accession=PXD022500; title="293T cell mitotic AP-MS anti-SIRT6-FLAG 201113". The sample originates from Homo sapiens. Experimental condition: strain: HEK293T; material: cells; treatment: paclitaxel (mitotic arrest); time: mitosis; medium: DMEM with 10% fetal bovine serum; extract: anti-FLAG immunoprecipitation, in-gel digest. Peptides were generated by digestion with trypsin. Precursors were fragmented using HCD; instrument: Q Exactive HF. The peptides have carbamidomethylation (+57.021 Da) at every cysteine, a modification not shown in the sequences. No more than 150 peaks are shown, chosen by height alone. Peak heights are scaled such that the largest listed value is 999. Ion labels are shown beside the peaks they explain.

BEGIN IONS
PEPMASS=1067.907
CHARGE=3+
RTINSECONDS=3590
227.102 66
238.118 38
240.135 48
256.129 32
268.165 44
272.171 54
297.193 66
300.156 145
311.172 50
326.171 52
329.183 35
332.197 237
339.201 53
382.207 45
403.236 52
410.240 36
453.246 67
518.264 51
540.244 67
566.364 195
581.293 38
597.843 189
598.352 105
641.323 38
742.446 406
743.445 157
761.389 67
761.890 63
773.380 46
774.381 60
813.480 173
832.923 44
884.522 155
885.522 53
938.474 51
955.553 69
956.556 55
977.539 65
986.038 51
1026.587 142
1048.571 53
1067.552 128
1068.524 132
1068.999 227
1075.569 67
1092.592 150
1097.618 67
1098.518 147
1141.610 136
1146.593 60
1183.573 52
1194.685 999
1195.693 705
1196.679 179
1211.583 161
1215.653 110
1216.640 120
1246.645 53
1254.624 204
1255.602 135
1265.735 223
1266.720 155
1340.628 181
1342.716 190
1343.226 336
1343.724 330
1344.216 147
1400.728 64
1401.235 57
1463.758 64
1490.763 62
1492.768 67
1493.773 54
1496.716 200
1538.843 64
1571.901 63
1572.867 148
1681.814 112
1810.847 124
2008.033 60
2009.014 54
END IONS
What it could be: no reliable match